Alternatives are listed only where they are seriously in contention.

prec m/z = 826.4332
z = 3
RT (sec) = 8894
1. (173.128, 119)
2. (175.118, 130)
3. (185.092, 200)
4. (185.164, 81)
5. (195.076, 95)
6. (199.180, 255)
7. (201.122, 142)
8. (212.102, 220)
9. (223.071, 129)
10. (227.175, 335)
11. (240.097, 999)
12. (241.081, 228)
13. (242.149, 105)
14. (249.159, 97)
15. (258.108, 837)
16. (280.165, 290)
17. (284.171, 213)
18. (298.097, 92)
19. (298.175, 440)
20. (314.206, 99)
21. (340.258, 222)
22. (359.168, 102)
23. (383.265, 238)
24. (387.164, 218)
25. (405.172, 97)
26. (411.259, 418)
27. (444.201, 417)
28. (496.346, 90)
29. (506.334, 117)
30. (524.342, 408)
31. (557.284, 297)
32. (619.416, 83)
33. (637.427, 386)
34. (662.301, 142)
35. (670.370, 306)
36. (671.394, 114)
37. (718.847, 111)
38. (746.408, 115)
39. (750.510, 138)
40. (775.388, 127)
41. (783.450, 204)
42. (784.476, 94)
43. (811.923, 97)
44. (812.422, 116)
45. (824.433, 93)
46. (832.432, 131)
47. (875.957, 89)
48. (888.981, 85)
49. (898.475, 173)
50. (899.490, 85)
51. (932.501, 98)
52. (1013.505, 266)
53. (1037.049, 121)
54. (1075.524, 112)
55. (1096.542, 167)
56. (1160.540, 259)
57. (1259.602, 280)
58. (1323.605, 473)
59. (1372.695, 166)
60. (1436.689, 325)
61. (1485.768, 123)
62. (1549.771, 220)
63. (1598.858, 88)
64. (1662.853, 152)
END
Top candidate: EQFPSLILLLYM[+15.9949]DDILLC[+57.0215]HK
How sure: secure, 99%
PTMs: oxidation on M12 and carbamidomethylation on C18
Chemical formula: C114H181N25O32S2
Calculated monoisotopic mass: 2476.2746 Da
Explained intensity: 78%
Cleavages seen: 14 of 19
Observed mass: 2476.278 Da
Order not fixed by the main ion series: E1-Q2, P4-I7, H19-K20
Peaks accounted for: y2 +HK = 284.171 | y3 +C[+57.0215] = 444.201 | y4 +L = 557.284 | y5 +L = 670.370 | y6 +I = 783.450 | y7 +D = 898.475 | y8 +D = 1013.505 | y9 +M[+15.9949] = 1160.540 | y10 +Y = 1323.605 | y10++ = 662.301 | y11 +L = 1436.689 | y11++ = 718.847 | y12 +L = 1549.771 | y12++ = 775.388 | y13 +L = 1662.853 | y17++ = 1037.049 | b2 +EQ = 258.108 | b3 +F = 405.172 | y9-CH4SO = 1096.542 | y10-CH4SO = 1259.602 | y11-CH4SO = 1372.695 | y12-CH4SO = 1485.768 | y13-CH4SO = 1598.858 | b2-H2O = 240.097 | b2-NH3 = 241.081 | b3-H2O = 387.164 | int SL-CO = 173.128 | int PS = 185.092 | int LI-CO = 199.180 | int SL = 201.122 | int LI = 227.175 | int PSL-H2O = 280.165 | int C[+57.0215]H = 298.097 | int PSL = 298.175 | int SLI = 314.206 | int LIL = 340.258 | int PSLI = 411.259 | int PSLIL = 524.342 | int PSLILL = 637.427

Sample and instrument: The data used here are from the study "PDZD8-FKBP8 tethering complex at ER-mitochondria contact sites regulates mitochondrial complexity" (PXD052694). Sample species: Mus musculus. Sample conditions: strain: Neuro2a; material: cells; genotype: Pdzd8-V5-TurboID knock-in; treatment: biotin; dose: 50 µM; time: 30 min; medium: DMEM complete; extract: streptavidin-enriched biotinylated peptides. The protease used was trypsin. Spectra from Q Exactive.